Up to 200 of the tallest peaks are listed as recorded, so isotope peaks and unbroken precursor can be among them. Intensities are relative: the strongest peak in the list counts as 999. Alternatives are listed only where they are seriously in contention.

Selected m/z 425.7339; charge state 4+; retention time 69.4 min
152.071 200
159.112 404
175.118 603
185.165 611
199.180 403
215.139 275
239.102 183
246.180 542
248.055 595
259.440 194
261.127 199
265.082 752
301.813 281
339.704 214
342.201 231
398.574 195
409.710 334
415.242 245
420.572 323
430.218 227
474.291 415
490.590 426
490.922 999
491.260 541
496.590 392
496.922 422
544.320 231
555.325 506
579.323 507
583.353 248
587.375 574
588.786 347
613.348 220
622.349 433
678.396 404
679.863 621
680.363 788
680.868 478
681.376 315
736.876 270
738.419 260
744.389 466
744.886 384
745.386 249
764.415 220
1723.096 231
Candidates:
#1 VLEDYLREEHLKR, probability 0.90
Mods: none; Theoretical neutral mass: 1698.9053 Da; Error: +0.7 ppm; Backbone bonds with an ion: 4 of 12; Protein match: Threonine--tRNA ligase (thrS, O67583); Species: Aquifex aeolicus
Matched peaks: y10++ M+1 at 680.363 | y10++ at 679.863 | a2 at 185.165 | y1 at 175.118 | y10++ M+2 at 680.868 | y11++ at 744.389 | y9++ at 622.349 | y11+++ M+1 at 496.922 | y11+++ at 496.590 | y11++ M+1 at 744.886 | y10++ M+3 at 681.376 | y11++ M+2 at 745.386 | y9+++ at 415.242 | b3 at 342.201 | y9-H2O++ at 613.348

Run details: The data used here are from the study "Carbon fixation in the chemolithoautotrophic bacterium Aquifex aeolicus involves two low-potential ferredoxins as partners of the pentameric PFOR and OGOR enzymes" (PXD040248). Taxonomy: Aquifex aeolicus. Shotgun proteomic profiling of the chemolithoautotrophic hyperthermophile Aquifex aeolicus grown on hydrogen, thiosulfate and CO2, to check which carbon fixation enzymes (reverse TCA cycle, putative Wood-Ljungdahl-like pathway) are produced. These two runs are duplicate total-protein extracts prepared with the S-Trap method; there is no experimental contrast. Experimental condition: strain: VF5; material: cells; medium: SME mineral medium with H2/CO2 and thiosulfate; time: late exponential phase; extract: soluble fraction. Protease for the digest: trypsin. Instrument = Q Exactive; fragmentation = HCD.